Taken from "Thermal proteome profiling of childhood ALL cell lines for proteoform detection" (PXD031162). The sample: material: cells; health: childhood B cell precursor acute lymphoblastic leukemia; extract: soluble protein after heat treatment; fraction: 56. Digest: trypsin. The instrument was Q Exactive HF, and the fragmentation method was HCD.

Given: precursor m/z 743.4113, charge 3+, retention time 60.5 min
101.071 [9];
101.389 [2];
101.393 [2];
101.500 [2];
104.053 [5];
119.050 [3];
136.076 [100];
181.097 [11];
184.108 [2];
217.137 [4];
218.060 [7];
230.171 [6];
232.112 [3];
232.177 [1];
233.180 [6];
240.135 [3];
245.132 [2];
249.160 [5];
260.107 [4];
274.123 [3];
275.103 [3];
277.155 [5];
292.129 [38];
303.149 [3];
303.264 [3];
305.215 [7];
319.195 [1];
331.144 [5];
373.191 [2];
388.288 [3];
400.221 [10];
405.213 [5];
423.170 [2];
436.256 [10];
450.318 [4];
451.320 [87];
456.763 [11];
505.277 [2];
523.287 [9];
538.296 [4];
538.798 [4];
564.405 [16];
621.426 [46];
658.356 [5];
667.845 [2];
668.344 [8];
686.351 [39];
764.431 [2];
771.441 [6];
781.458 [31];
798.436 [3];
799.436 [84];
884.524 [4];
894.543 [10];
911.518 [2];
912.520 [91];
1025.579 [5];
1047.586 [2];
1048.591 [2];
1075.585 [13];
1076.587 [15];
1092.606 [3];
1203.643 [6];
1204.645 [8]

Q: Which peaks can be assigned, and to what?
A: 451.320 is y1 | 564.405 is y2 | 621.426 is y3 | 781.458 is y4 | 894.543 is y5 | 1025.579 is y6 | 436.256 is b1 | 523.287 is b2 | 686.351 is b3 | 799.436 is b4 | 912.520 is b5 | 1075.585 is b6 | 1203.643 is b7 | 764.431 is y4-NH3 | 505.277 is b2-H2O | 668.344 is b3-H2O | 658.356 is a3 | 771.441 is a4 | 884.524 is a5 | 1047.586 is a6 | 217.137 is int ML-CO | 218.060 is int C(cam)G | 232.112 is int QM-CO | 245.132 is int ML | 249.160 is int YL-CO | 260.107 is int QM | 274.123 is int LC(cam) | 277.155 is int YL | 292.129 is int YQ | 331.144 is int LC(cam)G | 373.191 is int QML | 405.213 is int LYQ | 423.170 is int YQM | 101.071 is immonium Q | 104.053 is immonium M | 136.076 is immonium Y | 305.215 is cleaved tag | 1076.587 is b6 M+1 | 1204.645 is b7 M+1

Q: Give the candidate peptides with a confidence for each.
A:
#1 (tmtpro)-MSYLLYQMLC(cam)GIK(tmtpro) | 99%

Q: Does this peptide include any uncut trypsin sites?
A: The peptide contains none.

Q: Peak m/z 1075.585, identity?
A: mz=1075.585; ion=b6; description=the first 6 residues (MSYLLY), charge 1+

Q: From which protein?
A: Mitogen-activated protein kinase 8 (MAPK8, P45983), residues 128 to 140; it is shared, with other genes numbering 2.